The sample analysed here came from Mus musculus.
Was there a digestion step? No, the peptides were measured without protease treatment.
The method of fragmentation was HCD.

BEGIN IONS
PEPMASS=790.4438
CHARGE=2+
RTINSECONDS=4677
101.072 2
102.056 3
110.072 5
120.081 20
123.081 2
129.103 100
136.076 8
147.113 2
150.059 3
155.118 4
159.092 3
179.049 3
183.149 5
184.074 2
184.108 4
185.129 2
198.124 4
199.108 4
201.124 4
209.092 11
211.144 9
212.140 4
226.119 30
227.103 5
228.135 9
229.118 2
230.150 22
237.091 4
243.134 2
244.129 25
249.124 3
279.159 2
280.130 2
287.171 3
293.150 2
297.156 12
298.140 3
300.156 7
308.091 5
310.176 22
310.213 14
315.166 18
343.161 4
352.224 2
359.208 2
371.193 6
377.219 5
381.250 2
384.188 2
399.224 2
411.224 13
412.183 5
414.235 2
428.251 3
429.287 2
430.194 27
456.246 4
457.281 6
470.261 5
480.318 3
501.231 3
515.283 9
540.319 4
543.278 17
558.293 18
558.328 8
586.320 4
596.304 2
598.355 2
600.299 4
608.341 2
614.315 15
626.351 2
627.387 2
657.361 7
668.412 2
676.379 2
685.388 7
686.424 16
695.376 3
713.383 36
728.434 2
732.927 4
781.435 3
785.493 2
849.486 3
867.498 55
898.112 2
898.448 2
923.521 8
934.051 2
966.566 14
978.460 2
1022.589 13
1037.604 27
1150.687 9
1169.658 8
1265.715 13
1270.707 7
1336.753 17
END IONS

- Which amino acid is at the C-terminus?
  Y = tyrosine.

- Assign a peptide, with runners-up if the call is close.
  DKADIAVPLVFTKY (99%)

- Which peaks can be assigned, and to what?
  867.498 -> y7; 713.383 -> b7; 226.119 -> b2-H2O; 1037.604 -> y9; 430.194 -> b4; 244.129 -> b2; 310.176 -> y2; 230.150 -> internal TK; 120.081 -> imm. F; 315.166 -> b3; 558.293 -> y4; 543.278 -> b5; 1336.753 -> y12; 686.424 -> internal PLVFTK; 614.315 -> b6; 966.566 -> y8; 310.213 -> internal VPL; 1022.589 -> b10; 411.224 -> y3; 1265.715 -> y11; 297.156 -> b3-H2O; 211.144 -> internal PL; 1150.687 -> y10; 515.283 -> a5; 558.328 -> internal PLVFT; 923.521 -> b9; 136.076 -> imm. Y; 1169.658 -> b11; 657.361 -> y5; 300.156 -> internal ADI; 685.388 -> a7; 1270.707 -> b12; 457.281 -> internal PLVF; 371.193 -> internal ADIA; 227.103 -> b2-NH3; 412.183 -> b4-H2O; 183.149 -> internal PL-CO; 377.219 -> internal FTK; 201.124 -> internal DI-CO; 586.320 -> a6; 732.927 -> y13++; 212.140 -> internal TK-H2O; 428.251 -> internal KADI; 781.435 -> p-H2O++; 287.171 -> a3; 695.376 -> b7-H2O; 249.124 -> internal FT; 849.486 -> y7-H2O; 298.140 -> b3-NH3; 359.208 -> internal FTK-H2O; 381.250 -> internal IAVP; 399.224 -> internal DIAV; 229.118 -> internal DI; 596.304 -> b6-H2O; 185.129 -> internal IA; 293.150 -> y2-NH3

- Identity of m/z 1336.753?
  Peak m/z 1336.753 -> y12: the last 12 residues (ADIAVPLVFTKY), charge 1+.

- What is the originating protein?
  Microtubule-associated protein 6 (Map6, Q7TSJ2), residues 20 to 33.